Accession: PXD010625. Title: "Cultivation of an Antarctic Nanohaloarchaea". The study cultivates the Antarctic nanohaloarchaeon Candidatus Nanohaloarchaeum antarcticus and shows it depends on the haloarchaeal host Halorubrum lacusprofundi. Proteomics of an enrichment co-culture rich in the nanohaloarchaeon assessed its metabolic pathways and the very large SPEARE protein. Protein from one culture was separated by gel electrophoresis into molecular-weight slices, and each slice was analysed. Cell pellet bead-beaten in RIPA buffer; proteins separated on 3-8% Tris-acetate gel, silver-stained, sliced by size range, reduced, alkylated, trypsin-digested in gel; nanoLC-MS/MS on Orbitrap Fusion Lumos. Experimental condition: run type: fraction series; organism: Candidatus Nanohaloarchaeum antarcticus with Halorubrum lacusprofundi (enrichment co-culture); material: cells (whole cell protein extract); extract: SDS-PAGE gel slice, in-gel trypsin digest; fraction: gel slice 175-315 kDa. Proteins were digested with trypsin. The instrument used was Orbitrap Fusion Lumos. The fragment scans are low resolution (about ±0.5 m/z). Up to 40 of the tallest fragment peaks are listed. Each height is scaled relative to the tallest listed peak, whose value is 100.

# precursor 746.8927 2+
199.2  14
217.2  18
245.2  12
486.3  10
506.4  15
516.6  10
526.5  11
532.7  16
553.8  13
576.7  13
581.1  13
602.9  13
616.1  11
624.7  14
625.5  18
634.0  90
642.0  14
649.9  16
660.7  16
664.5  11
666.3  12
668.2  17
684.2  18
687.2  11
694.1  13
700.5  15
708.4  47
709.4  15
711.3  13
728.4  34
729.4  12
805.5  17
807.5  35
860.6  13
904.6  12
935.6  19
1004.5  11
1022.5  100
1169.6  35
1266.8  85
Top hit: LIPFSQVSDSFPR - 99%
Molecular formula: C69H105N17O20 | Calculated mass: 1491.7722 Da | Share of listed intensity explained: 53% | Bond coverage: 7 of 12 | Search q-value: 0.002 | Measured neutral mass: 1491.771 Da | Stretches of unproven order: S8-D9, S10-R13
Labelled peaks: 199.2: a2, 506.4: y4, 634.0: y11 2+, 708.4: y6, 709.4: y6 isotope, 807.5: y7, 935.6: y8, 1004.5: y9-H2O, 1022.5: y9, 1169.6: y10, 1266.8: y11